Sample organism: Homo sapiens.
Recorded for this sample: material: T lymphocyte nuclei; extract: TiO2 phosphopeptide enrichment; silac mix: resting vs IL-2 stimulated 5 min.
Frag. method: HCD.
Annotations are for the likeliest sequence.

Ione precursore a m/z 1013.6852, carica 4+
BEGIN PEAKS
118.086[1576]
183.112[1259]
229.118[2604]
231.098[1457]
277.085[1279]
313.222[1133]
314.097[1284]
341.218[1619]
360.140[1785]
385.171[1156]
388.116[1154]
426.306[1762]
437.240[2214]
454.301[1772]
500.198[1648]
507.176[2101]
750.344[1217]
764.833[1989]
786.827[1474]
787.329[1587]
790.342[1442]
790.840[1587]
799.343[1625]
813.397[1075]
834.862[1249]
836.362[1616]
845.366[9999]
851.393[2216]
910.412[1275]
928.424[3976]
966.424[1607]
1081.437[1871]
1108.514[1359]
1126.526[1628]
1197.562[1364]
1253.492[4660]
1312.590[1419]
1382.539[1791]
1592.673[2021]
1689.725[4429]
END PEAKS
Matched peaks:
y1 +V: 118.086
y6: 750.344
y7 +T: 851.393
y8 +D: 966.424
y9 +D: 1081.437
y11 +GD: 1253.492
y12 +E: 1382.539
y14 +PL: 1592.673
y15 +P: 1689.725
y15++: 845.366
b4: 341.218
b5 +I: 454.301
b8 +DED: 813.397
b9 +D: 928.424
b11 +PT: 1126.526
b12 +A: 1197.562
b13 +D: 1312.590
y2-H2O: 229.118
y15-H2O++: 836.362
b9-H2O: 910.412
b11-H2O: 1108.514
a4: 313.222
a5: 426.306
internal-TE: 231.098
internal-EM(ox): 277.085
internal-TEE: 360.140
internal-DPTA: 385.171
internal-PPLE: 437.240
internal-PTADD: 500.198
internal-TEEM(ox): 507.176
Potential peptides:
1) LGLGIDEDDPTADDTSAAVTEEM(ox)PPLEGDDDTSRMEEV (good, 90%)
Mods: oxidation on M23
Elemental formula: C164H259N41O74S2
Monoisotopic mass: 4050.7205 Da
Error: -2.2 ppm
Explained intensity: 82%
From protein: Heat shock protein HSP 90-alpha (HSP90AA1, P07900)
Residues: 694-731
Species: Homo sapiens
Residues the ladder does not order: L1-G4, D6-D8, P10-T11, D14-M23, P25-L26, G28-D29, S33-E37